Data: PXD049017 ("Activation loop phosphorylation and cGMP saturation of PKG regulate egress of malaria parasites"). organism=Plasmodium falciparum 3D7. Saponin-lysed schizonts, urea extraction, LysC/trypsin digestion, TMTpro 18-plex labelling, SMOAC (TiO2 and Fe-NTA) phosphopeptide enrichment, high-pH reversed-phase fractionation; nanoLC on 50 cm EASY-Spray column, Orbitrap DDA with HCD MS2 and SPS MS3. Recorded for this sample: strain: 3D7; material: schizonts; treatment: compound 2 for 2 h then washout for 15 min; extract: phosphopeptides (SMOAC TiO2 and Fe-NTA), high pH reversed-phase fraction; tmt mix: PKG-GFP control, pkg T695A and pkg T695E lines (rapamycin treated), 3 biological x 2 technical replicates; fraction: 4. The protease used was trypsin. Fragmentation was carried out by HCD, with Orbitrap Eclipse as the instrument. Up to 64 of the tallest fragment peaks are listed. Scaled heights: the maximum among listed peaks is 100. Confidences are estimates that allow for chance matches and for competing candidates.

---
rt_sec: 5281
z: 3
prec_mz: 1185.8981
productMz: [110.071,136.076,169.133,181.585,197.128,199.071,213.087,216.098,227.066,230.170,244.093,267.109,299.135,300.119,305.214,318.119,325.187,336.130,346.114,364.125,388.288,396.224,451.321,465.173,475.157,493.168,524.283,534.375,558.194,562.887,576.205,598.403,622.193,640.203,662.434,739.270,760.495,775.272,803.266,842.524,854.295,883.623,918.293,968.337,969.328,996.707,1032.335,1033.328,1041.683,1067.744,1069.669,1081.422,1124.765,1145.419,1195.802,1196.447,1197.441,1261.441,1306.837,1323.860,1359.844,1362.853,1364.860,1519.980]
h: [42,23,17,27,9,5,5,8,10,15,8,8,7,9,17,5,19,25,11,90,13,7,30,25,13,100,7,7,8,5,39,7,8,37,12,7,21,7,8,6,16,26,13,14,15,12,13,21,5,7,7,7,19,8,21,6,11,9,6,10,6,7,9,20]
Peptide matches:
1. [+42.0106]-S[+79.9663]DHEM[+15.9949]YDNIDAGASQTYPVQAGAIK[+304.2071]K[+304.2071]: 98%
Mods: acetylation on the N-terminus, phosphorylation on S1, oxidation on M5, a TMTpro tag on K25 and a TMTpro tag on K26
Molecular formula: C138[13C]14H238N35[15N]4O54PS
Calculated monoisotopic mass: 3554.6886 Da
Matched intensity: 64%
Protein match: Eukaryotic translation initiation factor 5A (PF3D7_1204300, Q8I603)
Species: Plasmodium falciparum
Residues the ladder does not order: S1-Y17, P18-V19
Peak labels:
110.071 immonium H
136.076 immonium Y
169.133 int. PV-CO
197.128 int. PV
216.098 int. SQ
227.066 b_2-H3PO4
244.093 int. DAG
267.109 int. HE
305.214 tag ion
325.187 int. PVQ
364.125 b_3-H3PO4
396.224 int. PVQA
451.321 y_1
493.168 b_4-H3PO4
524.283 int. PVQAGA
534.375 y_4++
562.887 y_5++
598.403 y_6++
640.203 b_5-H3PO4
662.434 y_7++
760.495 y_9++
803.266 b_6-H3PO4
883.623 y_2
918.293 b_7-H3PO4
996.707 y_3
1032.335 b_8-H3PO4
1067.744 y_4
1124.765 y_5
1145.419 b_9-H3PO4
1195.802 y_6
1306.837 y_7-NH3
1323.860 y_7
1519.980 y_9